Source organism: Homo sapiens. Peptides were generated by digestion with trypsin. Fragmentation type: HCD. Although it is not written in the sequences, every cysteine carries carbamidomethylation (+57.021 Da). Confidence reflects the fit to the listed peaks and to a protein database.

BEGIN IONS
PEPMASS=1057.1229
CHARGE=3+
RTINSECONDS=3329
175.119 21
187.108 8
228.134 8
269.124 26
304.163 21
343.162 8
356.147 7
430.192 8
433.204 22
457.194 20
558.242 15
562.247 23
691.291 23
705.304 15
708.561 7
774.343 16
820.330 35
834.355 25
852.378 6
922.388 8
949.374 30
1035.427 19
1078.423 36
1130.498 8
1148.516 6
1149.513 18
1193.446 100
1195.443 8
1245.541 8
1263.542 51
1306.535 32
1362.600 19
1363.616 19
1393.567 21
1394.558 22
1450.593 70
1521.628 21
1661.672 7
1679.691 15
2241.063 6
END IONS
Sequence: TPEETFESGGLDVQGTAGSLDEEEEEEER (near certain)
Molecular formula: C129H197N33O60
Calculated mass: 3168.3379 Da
Cleavages seen: 22 of 28
Protein: EF-hand calcium-binding domain-containing protein 4A (CRACR2B, Q8N4Y2)
Order not shown by the fragments: T1-E4, S8-G10, G15-T16
Peaks accounted for: 175.119 (y1), 304.163 (y2), 433.204 (y3), 562.247 (y4), 691.291 (y5), 820.330 (y6), 949.374 (y7), 1078.423 (y8), 1193.446 (y9), 1306.535 (y10), 1393.567 (y11), 1450.593 (y12), 1521.628 (y13), 1679.691 (y15), 457.194 (b4), 558.242 (b5), 705.304 (b6), 834.355 (b7), 1035.427 (b10), 1148.516 (b11), 1263.542 (b12), 1362.600 (b13), 1661.672 (y15-H2O), 1130.498 (b11-H2O), 1245.541 (b12-H2O), 228.134 (VQ internal), 343.162 (DVQ internal), 356.147 (PEE internal)